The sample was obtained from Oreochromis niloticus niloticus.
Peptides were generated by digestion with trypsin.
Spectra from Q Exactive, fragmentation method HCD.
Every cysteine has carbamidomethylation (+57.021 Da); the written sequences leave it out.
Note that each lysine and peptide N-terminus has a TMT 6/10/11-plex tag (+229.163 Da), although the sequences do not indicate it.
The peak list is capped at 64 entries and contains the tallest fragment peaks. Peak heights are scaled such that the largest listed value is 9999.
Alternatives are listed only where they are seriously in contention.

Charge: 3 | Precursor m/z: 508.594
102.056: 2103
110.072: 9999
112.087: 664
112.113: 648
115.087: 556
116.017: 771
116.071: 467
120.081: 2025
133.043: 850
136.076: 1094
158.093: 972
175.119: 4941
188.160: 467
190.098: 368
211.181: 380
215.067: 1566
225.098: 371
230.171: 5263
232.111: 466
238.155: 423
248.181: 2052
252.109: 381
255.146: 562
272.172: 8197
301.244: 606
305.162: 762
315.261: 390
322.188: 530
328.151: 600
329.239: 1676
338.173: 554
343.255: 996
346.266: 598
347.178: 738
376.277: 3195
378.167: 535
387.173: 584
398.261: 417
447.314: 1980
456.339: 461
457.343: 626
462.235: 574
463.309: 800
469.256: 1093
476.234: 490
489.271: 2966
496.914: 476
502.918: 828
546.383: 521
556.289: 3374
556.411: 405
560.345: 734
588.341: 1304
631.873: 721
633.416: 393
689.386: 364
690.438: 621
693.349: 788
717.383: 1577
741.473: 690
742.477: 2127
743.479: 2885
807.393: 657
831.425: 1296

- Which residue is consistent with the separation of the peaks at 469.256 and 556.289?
  Here the gap is 87.033, a match for serine (S) with its residue mass of 87.032.

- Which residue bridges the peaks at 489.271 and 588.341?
  The step is 99.070; valine (V) has residue mass 99.068 and matches it.

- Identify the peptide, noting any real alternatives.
  VCVENHSFFR
Conf.: firm, 99%
Other candidates: none

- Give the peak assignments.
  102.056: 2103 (imm(E))
110.072: 9999 (imm(H))
112.087: 664 (imm(R-NH3))
112.113: 648 (unassigned)
115.087: 556 (unassigned)
116.017: 771 (unassigned)
116.071: 467 (unassigned)
120.081: 2025 (imm(F))
133.043: 850 (imm(C(cam)))
136.076: 1094 (unassigned)
158.093: 972 (y1-NH3)
175.119: 4941 (y1)
188.160: 467 (unassigned)
190.098: 368 (unassigned)
211.181: 380 (unassigned)
215.067: 1566 (unassigned)
225.098: 371 (int(HS))
230.171: 5263 (cleaved tag)
232.111: 466 (unassigned)
238.155: 423 (unassigned)
248.181: 2052 (unassigned)
252.109: 381 (int(NH))
255.146: 562 (unassigned)
272.172: 8197 (unassigned)
301.244: 606 (a1)
305.162: 762 (y2-NH3)
315.261: 390 (unassigned)
322.188: 530 (y2)
328.151: 600 (unassigned)
329.239: 1676 (b1)
338.173: 554 (y5-H2O++)
343.255: 996 (unassigned)
346.266: 598 (unassigned)
347.178: 738 (y5++)
376.277: 3195 (unassigned)
378.167: 535 (unassigned)
387.173: 584 (unassigned)
398.261: 417 (unassigned)
447.314: 1980 (unassigned)
456.339: 461 (unassigned)
457.343: 626 (unassigned)
462.235: 574 (unassigned)
463.309: 800 (unassigned)
469.256: 1093 (y3)
476.234: 490 (b6-NH3++)
489.271: 2966 (b2)
496.914: 476 (unassigned)
502.918: 828 (prec-NH3+++)
546.383: 521 (unassigned)
556.289: 3374 (y4)
556.411: 405 (unassigned)
560.345: 734 (a3)
588.341: 1304 (b3)
631.873: 721 (unassigned)
633.416: 393 (unassigned)
689.386: 364 (a4)
690.438: 621 (unassigned)
693.349: 788 (y5)
717.383: 1577 (b4)
741.473: 690 (unassigned)
742.477: 2127 (unassigned)
743.479: 2885 (unassigned)
807.393: 657 (y6)
831.425: 1296 (b5)

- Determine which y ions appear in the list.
  y1, y2, y3, y4, y5 and y6.